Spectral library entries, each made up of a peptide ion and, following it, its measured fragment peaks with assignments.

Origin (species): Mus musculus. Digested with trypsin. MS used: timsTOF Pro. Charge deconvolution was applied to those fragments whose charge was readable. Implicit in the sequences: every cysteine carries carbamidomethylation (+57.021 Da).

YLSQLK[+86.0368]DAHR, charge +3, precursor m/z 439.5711
249.158 (I=65) = a2
277.154 (I=47) = b2
329.184 (I=11) = int(LSQ)
383.222 (I=20) = y3
468.254 (I=18) = y7-H2O 2+
477.263 (I=34) = y7 2+
494.259 (I=19) = b8-H2O 2+
495.245 (I=11)
498.244 (I=110) = y4
582.311 (I=16)
605.328 (I=15) = b5
622.358 (I=14)
658.331 (I=11)
712.372 (I=77) = y5
825.459 (I=147) = y6
1022.540 (I=46) = y8-H2O
1040.550 (I=999) = y8
1050.532 (I=18)
1135.619 (I=32) = y9-H2O
1153.632 (I=313) = y9
1299.676 (I=61)
1315.599 (I=15)
1316.695 (I=279) = prec
1319.752 (I=33)
Confidence in the match: 90%

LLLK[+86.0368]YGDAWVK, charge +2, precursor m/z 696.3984
227.174 (I=22) = b2
328.222 (I=14) = int(LK[+86.0368])
340.257 (I=20) = b3
432.256 (I=15) = y3
441.306 (I=19) = int(LLK[+86.0368])
469.301 (I=17)
491.286 (I=11) = int(LK[+86.0368]Y)
503.296 (I=36) = y4
526.395 (I=35) = a4
554.389 (I=107) = b4
604.369 (I=12) = int(LLK[+86.0368]Y)
618.323 (I=12) = y5
675.344 (I=250) = y6
689.465 (I=23)
692.303 (I=20)
718.454 (I=51)
774.476 (I=14) = b6
838.408 (I=546) = y7
889.504 (I=14) = b7
1052.538 (I=302) = y8
1146.619 (I=24) = b9
1165.622 (I=577) = y9
1191.547 (I=40)
1245.689 (I=17) = b10
1255.547 (I=168)
1260.578 (I=28)
1278.706 (I=92) = y10
1324.574 (I=71)
1346.558 (I=33)
1373.781 (I=39)
1391.790 (I=999) = prec
Confidence in the match: 90%

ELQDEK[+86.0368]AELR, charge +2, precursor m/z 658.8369
225.120 (I=26) = b2-H2O
243.133 (I=31) = b2
244.092 (I=22) = int(QD)
288.200 (I=64) = y2
328.222 (I=18)
353.181 (I=109) = b3-H2O
355.195 (I=10)
356.165 (I=12)
362.196 (I=14)
373.136 (I=14) = int(QDE)
389.248 (I=21)
399.230 (I=14) = y3-H2O
400.217 (I=13) = y3-NH3
415.209 (I=14)
416.733 (I=19)
417.242 (I=106) = y3
422.198 (I=20)
455.723 (I=37)
468.205 (I=69) = b4-H2O
487.225 (I=15)
488.281 (I=324) = y4
511.249 (I=19)
513.812 (I=20)
522.251 (I=20)
527.256 (I=28)
539.766 (I=25)
543.247 (I=35)
568.314 (I=29)
569.256 (I=22)
579.241 (I=30)
580.218 (I=18)
594.317 (I=47) = y9 2+
597.250 (I=110) = b5-H2O
615.268 (I=26) = b5
652.897 (I=30)
656.352 (I=25)
660.860 (I=493)
678.516 (I=27)
688.063 (I=28)
694.077 (I=30)
695.576 (I=35)
696.678 (I=22)
702.409 (I=335) = y5
709.357 (I=16)
735.370 (I=11)
769.331 (I=12)
773.448 (I=19)
786.423 (I=25)
794.383 (I=33)
808.469 (I=12)
811.384 (I=24) = b6-H2O
813.448 (I=81) = y6-H2O
831.455 (I=119) = y6
844.479 (I=21)
849.376 (I=11)
859.493 (I=21)
882.408 (I=28) = b7-H2O
883.451 (I=17)
885.393 (I=11)
900.441 (I=23)
916.384 (I=11)
917.487 (I=10)
921.496 (I=14)
928.460 (I=27) = y7-H2O
946.481 (I=417) = y7
964.468 (I=12)
973.490 (I=35)
989.499 (I=13)
990.486 (I=11)
997.504 (I=14)
1029.470 (I=19) = b8
1039.506 (I=40)
1045.562 (I=11)
1056.529 (I=60) = y8-H2O
1057.514 (I=43) = y8-NH3
1074.541 (I=458) = y8
1087.589 (I=18)
1089.492 (I=11)
1135.643 (I=10)
1206.622 (I=23)
1255.568 (I=26)
1280.635 (I=54)
1298.652 (I=113)
1301.685 (I=100)
1316.669 (I=999) = prec
1318.646 (I=296)
Confidence in the match: 90%